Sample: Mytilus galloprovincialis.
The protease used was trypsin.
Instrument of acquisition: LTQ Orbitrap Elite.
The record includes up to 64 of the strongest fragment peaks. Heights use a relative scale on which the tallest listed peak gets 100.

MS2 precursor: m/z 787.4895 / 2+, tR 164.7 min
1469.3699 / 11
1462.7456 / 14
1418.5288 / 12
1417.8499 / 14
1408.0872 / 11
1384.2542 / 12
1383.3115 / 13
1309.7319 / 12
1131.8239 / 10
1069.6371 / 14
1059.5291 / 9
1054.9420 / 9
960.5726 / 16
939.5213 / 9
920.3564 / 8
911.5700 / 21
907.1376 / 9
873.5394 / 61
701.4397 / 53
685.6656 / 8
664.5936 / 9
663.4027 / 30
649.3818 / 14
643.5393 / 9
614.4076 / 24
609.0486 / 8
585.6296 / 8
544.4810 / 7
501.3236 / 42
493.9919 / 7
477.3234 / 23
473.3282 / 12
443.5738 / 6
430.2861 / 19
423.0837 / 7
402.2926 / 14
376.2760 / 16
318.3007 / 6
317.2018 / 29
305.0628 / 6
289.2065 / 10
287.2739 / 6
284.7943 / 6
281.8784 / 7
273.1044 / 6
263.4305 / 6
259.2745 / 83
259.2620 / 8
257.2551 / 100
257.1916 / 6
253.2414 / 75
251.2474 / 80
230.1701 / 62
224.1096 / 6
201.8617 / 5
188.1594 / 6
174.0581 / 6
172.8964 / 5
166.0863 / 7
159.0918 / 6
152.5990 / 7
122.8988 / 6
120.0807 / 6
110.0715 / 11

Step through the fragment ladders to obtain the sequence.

In neutral form, the 2+ precursor at m/z 787.4895 has a mass of 1572.964 Da.

Beginning at water plus a proton (19.018), read the y ions from the C-terminus:
y1 376.2760: +357.2582 = K(+229.16)
y2 477.3234: +101.0474 = T
y3 663.4027: +186.0793 = W
y5 873.5394: +210.1367 = a gap that may be L/I + P (this step gives no order)
y6 960.5726: +87.0332 = S
Final y -> MH+: 613.40 = a stretch of undetermined residues

Reading the b ions from the N-terminus, with a proton (1.007) as the start:
b1 317.2018: +316.1945 = S with the terminal +229.16
b2 430.2861: +113.0843 = L/I
b3 501.3236: +71.0375 = A
b4 614.4076: +113.0840 = L/I
b5 701.4397: +87.0321 = S
b7 911.5700: +210.1303 = a gap that may be L/I + P (this step gives no order)
MH+ - H2O - last b ion: 644.39 = a stretch of undetermined residues

Together the steps give [TMT6plex]-SLALS<210.1303>WTK[TMT6plex], with each open stretch written as its mass. Any L could be I.

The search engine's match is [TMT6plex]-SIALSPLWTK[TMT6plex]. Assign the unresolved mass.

210.1303 Da is PL, whose residues add up to 210.137.
Whole peptide: calculated 1572.965 Da, measured 1572.964.

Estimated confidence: 0.99
Interpreted peaks:
mz,ion
159.0918,immonium W
230.1701,intact tag
289.2065,a1
317.2018,b1
376.2760,y1
402.2926,a2
430.2861,b2
473.3282,a3
477.3234,y2
501.3236,b3
614.4076,b4
663.4027,y3
701.4397,b5
873.5394,y5
911.5700,b7
960.5726,y6